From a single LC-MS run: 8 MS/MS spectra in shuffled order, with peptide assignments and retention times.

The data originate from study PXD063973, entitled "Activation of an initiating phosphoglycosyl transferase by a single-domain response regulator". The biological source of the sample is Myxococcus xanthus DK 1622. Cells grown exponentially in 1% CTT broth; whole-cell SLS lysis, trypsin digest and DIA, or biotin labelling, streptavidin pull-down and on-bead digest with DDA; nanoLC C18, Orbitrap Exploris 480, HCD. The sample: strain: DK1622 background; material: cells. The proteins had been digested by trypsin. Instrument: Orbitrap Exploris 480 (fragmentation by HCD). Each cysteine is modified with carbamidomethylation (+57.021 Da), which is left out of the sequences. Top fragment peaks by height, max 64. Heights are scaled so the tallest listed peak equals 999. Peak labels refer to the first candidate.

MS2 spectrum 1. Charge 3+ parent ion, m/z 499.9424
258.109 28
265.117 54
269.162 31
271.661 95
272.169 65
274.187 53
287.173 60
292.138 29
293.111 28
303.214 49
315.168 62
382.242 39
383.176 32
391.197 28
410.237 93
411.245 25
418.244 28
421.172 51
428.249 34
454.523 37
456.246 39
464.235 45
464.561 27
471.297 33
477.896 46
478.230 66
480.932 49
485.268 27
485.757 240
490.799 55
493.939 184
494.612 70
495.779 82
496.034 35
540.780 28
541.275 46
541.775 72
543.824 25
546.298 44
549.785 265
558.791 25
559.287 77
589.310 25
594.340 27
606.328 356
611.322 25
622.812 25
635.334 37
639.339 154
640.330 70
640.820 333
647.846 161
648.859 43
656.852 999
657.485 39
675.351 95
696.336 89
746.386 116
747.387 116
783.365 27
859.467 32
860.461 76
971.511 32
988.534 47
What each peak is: 272.17 y2 +PR; 271.66 y4++ +NR; 485.76 y8++; 549.79 y9++ +Q; 606.33 y10++ +L; 656.85 y11++ +T; 480.93 y12+++ +K; 287.17 b3 +GKT; 411.25 y3-NH3; 540.78 y9-H2O++; 541.28 y9-NH3++; 647.85 y11-H2O++; 269.16 b3-H2O; 382.24 b4-H2O; 493.94 precursor-H2O+++
Shortlist:
#1 GKTLQGLEENRPR	almost certain, 99%
Recorded at 12.2 min

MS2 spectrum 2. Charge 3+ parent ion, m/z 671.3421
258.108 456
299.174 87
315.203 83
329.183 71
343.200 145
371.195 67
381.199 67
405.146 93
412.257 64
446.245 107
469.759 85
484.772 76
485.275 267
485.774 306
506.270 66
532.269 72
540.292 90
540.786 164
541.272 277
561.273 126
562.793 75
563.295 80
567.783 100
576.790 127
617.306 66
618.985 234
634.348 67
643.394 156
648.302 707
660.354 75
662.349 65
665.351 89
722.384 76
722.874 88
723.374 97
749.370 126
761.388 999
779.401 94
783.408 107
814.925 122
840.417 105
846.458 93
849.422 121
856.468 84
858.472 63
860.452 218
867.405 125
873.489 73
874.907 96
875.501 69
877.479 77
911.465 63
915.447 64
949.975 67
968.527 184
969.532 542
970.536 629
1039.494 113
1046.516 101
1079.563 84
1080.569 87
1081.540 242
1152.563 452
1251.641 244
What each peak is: 315.20 y3 +APK; 446.25 y4 +M; 561.27 y5 +D; 648.30 y6 +S; 761.39 y7 +I; 381.20 y7++; 860.45 y8 +V; 1046.52 y10 +DA; 949.98 y18++; 722.38 b7; 1081.54 b10 +PFD; 541.27 b10++; 1152.56 b11 +A; 576.79 b11++; 1251.64 b12 +V; 849.42 b16++; 532.27 b10-H2O++; 567.78 b11-H2O++; 840.42 b16-H2O++; 405.15 internal SDMA
Shortlist:
#1 LTELHAGPFDAVISDMAPK	almost certain, 99%
Recorded at 33.1 min

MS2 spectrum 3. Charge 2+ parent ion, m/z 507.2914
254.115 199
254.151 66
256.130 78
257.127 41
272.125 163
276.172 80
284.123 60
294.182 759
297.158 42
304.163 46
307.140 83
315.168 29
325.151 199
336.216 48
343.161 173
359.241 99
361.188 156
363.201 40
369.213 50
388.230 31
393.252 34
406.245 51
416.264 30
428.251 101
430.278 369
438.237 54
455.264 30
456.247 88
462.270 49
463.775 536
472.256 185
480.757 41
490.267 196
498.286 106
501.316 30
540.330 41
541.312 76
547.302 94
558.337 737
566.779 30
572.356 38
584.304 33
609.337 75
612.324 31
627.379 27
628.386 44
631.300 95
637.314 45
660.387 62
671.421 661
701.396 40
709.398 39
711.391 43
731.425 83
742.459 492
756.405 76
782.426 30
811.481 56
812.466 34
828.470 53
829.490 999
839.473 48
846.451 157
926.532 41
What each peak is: 359.24 y3 +LAR; 430.28 y4 +A; 558.34 y5 +Q; 671.42 y6 +L; 336.22 y6++; 742.46 y7 +A; 829.49 y8 +S; 463.78 y9++ +P; 272.13 b3 +SPS; 343.16 b4 +A; 456.25 b5 +L; 584.30 b6 +Q; 541.31 y5-NH3; 811.48 y8-H2O; 812.47 y8-NH3; 406.25 y8-H2O++; 455.26 y9-NH3++; 254.12 b3-H2O; 325.15 b4-H2O; 438.24 b5-H2O; 315.17 a4; 428.25 a5; 498.29 precursor-H2O++; 256.13 internal PSA; 369.21 internal PSAL
Shortlist:
#1 SPSALQALAR	almost certain, 99%
Probably co-isolated: APDALMLQR (2+, m/z 507.77): 284.12 b3; 416.26 y3; 547.30 y4; 660.39 y5; 731.43 y6; 846.45 y7
Recorded at 21.3 min

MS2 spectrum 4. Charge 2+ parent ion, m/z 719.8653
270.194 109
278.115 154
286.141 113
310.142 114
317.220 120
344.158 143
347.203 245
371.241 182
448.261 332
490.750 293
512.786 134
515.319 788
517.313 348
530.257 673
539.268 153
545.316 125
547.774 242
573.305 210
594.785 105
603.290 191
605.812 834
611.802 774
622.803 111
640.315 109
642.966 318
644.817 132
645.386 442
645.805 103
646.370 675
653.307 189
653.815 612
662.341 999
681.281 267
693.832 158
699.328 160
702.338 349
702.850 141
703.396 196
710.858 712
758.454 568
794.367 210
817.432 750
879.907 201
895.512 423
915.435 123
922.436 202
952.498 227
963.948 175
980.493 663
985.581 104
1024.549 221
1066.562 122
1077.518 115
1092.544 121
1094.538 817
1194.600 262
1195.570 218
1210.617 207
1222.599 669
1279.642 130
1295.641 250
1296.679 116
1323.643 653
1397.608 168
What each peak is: 347.20 y3 +ATR; 517.31 y5 +GL; 758.45 y7 +LQ; 895.51 y8 +H; 448.26 y8++; 1024.55 y9 +E; 512.79 y9++; 1210.62 y11 +GE; 605.81 y11++; 286.14 b3 +DLG; 681.28 b6 +EEH; 794.37 b7 +L; 922.44 b8 +Q; 1092.54 b10 +GL; 710.86 precursor-H2O++
Shortlist:
#1 DLGEEHLQGLATR	almost certain, 99%
Recorded at 19.6 min

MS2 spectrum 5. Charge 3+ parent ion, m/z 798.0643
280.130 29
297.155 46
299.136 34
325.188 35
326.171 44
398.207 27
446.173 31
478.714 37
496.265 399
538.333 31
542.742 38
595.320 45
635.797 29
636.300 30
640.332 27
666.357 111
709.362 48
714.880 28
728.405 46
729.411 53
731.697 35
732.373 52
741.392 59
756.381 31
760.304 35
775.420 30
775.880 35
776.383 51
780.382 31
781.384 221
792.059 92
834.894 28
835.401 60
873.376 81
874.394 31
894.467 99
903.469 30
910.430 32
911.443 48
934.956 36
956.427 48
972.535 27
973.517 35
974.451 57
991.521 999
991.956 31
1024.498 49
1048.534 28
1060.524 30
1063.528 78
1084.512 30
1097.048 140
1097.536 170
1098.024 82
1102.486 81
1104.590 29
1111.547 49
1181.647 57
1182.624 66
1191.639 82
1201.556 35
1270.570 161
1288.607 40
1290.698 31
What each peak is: 595.32 y5; 666.36 y6 +A; 781.38 y7 +D; 894.47 y8 +L; 991.52 y9 +P; 496.27 y9++; 1104.59 y10 +I; 1191.64 y11 +S; 1290.70 y12 +V; 446.17 b5; 760.30 b8 +GEQ; 873.38 b9 +L; 1102.49 b11 +TQ; 1201.56 b12 +V; 973.52 y9-H2O; 956.43 b10-H2O; 1270.57 b13-H2O; 792.06 precursor-H2O+++; 326.17 internal PLD
Shortlist:
#1 GEGMAGEQLTQVSIPLDASSVFR	almost certain, 99%
Recorded at 35.9 min

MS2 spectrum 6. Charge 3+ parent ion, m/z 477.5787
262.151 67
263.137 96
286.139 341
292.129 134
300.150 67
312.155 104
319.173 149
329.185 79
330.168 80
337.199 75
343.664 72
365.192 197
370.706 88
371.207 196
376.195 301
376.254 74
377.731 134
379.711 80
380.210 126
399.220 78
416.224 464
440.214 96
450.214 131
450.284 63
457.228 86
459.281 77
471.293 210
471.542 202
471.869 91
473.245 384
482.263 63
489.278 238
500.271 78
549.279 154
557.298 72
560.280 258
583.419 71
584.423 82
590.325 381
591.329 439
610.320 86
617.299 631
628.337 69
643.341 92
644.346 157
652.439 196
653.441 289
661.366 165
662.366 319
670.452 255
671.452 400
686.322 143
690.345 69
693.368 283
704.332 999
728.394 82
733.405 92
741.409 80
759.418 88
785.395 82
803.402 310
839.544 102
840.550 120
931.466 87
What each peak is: 319.17 y3 +SGR; 416.22 y4 +P; 473.25 y5 +G; 560.28 y6 +S; 617.30 y7 +G; 704.33 y8 +S; 803.40 y9 +V; 931.47 y10 +Q; 286.14 b3 +GLD; 399.22 b4 +L; 500.27 b5 +T; 628.34 b6 +Q; 300.15 y7-H2O++; 686.32 y8-H2O; 343.66 y8-H2O++; 785.40 y9-H2O; 457.23 y10-H2O++; 482.26 b5-H2O; 610.32 b6-H2O; 312.16 internal DLT-H2O; 330.17 internal DLT
Shortlist:
#1 GLDLTQVSGSGPSGR	almost certain, 99%
Recorded at 20.6 min

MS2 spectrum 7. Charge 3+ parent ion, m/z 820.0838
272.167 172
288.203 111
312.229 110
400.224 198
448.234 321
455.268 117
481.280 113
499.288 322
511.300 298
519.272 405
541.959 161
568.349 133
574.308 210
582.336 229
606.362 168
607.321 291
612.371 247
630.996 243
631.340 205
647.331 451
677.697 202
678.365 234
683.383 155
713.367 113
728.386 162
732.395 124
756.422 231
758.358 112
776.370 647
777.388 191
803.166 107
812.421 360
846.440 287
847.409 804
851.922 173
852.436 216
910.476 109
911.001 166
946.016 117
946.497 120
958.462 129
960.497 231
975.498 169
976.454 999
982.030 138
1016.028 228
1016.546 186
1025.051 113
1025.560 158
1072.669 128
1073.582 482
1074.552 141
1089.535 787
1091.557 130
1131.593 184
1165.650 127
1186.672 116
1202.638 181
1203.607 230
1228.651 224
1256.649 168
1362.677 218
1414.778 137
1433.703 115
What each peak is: 288.20 y2 +LR; 448.23 y3 +C; 519.27 y4 +A; 647.33 y5 +Q; 776.37 y6 +E; 847.41 y7 +A; 976.45 y8 +E; 1089.54 y9 +I; 1202.64 y10 +I; 1433.70 y12 +AC; 851.92 y15++ +PAT; 400.22 b4; 499.29 b5 +V; 612.37 b6 +L; 756.42 b8 +GS; 1025.56 b11 +PAT; 1256.65 b13 +AC; 758.36 y6-H2O; 481.28 b5-H2O
Shortlist:
#1 SLAQVLGSPATACIIEAEQACLR	almost certain, 99%
Recorded at 36.6 min

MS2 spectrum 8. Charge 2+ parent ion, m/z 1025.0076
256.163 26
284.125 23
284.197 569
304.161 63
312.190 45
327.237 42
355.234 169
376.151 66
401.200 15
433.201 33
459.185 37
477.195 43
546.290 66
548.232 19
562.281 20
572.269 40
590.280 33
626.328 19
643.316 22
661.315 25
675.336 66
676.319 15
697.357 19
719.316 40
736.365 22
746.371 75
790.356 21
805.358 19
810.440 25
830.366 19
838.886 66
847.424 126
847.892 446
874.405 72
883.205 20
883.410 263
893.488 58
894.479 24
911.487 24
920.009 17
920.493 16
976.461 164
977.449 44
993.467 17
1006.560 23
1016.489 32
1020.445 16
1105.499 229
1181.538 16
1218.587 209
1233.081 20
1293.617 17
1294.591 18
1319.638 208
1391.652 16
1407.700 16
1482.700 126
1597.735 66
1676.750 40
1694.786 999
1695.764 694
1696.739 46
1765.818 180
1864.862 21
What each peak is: 304.16 y2 +ER; 433.20 y3 +E; 546.29 y4 +L; 675.34 y5 +E; 746.37 y6 +A; 847.42 y7 +T; 976.46 y8 +E; 1105.50 y9 +E; 1218.59 y10 +L; 1319.64 y11 +T; 1482.70 y12 +Y; 1597.74 y13 +D; 1694.79 y14 +P; 847.89 y14++; 1765.82 y15 +A; 883.41 y15++; 1864.86 y16 +V; 284.20 b3 +ALV; 355.23 b4 +A; 790.36 y13-H2O++; 1676.75 y14-H2O; 838.89 y14-H2O++; 874.41 y15-H2O++; 1016.49 precursor-NH3++; 284.13 internal APD; 376.15 internal PDY; 590.28 internal PDYTL
Shortlist:
#1 ALVAPDYTLEETAELEER	almost certain, 99%
Recorded at 30.0 min